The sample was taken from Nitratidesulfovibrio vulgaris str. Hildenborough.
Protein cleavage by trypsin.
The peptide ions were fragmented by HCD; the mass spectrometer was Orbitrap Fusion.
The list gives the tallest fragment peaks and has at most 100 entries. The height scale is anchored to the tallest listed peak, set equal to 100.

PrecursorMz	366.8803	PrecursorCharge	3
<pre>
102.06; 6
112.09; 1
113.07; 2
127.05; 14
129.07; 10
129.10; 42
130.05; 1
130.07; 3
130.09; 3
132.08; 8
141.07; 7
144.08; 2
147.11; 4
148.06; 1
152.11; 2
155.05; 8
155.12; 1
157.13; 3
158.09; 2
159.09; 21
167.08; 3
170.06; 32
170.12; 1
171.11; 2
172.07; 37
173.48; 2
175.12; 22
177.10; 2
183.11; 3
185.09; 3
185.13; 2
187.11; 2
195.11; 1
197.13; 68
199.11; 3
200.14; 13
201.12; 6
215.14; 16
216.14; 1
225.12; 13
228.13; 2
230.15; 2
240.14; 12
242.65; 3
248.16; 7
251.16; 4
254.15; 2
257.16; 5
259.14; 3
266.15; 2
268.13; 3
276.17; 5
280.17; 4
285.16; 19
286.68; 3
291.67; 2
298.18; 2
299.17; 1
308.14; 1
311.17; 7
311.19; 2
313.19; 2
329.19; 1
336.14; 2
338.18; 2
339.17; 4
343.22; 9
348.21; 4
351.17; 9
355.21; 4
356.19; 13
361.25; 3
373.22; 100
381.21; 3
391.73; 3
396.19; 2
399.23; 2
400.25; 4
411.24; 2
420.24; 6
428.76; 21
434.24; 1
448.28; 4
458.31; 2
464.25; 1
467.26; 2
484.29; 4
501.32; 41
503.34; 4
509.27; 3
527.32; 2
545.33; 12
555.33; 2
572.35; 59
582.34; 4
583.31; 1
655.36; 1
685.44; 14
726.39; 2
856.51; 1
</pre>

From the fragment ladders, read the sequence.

A neutral mass of 1097.619 Da follows from the precursor at m/z 366.8803 with charge 3+.

y series, read from the C-terminus, starting from water plus a proton (19.018):
y1 175.12: +156.10 = R
y2 276.17: +101.05 = T
y3 373.22: +97.05 = P
y4 501.32: +128.10 = K
y5 572.35: +71.03 = A
y6 685.44: +113.09 = L/I
y8 856.51: +171.07 = a mass that would fit G + N
Difference between MH+ and the last y ion: 242.12 = a mass that would fit E + L/I, or N + Q

Putting the steps together: {242.12}{171.07}LAKPTR. This is not a full sequence. L is written for L/I.

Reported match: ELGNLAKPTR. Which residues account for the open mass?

Gap 242.12 -> EL (242.127)
Gap 171.07 -> GN (171.064)
The whole peptide comes to 1097.619 Da, against 1097.619 measured.

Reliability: 99%
Peak identities:
102.06,a1
112.09,immonium R-NH3
144.08,int. GN-CO
157.13,int. LA-CO
158.09,y1-NH3
171.11,int. LG
172.07,int. GN
175.12,y1
185.13,int. LA
187.11,y3++
199.11,int. PT
200.14,int. AK
215.14,a2
225.12,b2-H2O
228.13,int. NL
242.65,y4-NH3++
251.16,y4++
259.14,y2-NH3
276.17,y2
285.16,int. LGN
286.68,y5++
299.17,int. NLA
343.22,y6++
355.21,y3-H2O
356.19,y3-NH3
373.22,y3
391.73,y7-NH3++
396.19,b4-H2O
400.25,y7++
420.24,y8-NH3++
428.76,y8++
484.29,y4-NH3
501.32,y4
509.27,b5-H2O
555.33,y5-NH3
572.35,y5
685.44,y6
856.51,y8